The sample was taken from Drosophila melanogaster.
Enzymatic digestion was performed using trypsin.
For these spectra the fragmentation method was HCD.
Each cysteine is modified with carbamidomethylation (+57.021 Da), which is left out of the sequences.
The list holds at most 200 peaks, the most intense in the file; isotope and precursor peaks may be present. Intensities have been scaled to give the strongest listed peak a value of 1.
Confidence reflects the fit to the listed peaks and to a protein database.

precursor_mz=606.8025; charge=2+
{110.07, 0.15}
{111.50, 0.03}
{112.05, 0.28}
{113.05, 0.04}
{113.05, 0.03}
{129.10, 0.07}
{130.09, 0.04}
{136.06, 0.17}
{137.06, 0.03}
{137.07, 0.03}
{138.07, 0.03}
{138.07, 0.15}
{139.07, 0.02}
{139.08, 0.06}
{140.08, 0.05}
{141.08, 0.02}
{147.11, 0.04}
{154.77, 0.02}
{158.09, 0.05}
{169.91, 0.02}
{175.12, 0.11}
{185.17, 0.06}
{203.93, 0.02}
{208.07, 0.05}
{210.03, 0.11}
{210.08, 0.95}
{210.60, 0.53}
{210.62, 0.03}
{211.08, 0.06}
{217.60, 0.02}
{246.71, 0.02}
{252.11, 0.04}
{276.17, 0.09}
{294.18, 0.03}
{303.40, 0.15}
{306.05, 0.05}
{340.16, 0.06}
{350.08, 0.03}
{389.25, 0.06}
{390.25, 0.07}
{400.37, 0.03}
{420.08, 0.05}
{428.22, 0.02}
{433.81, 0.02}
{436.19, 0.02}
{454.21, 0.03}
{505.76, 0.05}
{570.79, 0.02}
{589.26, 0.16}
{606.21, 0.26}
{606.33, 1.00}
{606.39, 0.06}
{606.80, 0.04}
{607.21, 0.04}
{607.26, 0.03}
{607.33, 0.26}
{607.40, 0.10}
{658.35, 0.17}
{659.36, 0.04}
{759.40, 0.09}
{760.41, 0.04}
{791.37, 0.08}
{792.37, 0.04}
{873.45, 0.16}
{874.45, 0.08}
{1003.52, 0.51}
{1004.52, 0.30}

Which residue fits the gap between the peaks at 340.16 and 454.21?
That is a gap of 114.05, so it matches asparagine (N) (residue mass 114.04).

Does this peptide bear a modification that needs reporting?
Nope.

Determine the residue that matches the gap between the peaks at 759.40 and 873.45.
With a residue mass of 114.04, asparagine (N) matches the gap of 114.05.

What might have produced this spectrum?
TTHNTPGVETR - 99%

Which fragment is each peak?
mz,ion
175.12,y(1) +R
276.17,y(2) +T
658.35,y(6)
759.40,y(7) +T
873.45,y(8) +N
505.76,y(9)(2+) +H
340.16,b(3) +TTH
454.21,b(4) +N
158.09,y(1)-17
428.22,y(8)-18(2+)
436.19,b(4)-18
791.37,b(8)-17
606.80,precursor(2+)
110.07,imm. H
659.36,y(6) 13C
760.41,y(7) 13C
792.37,b(8)-17 13C
874.45,y(8) 13C

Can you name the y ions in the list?
y1, y2, y6, y7, y8 and y9.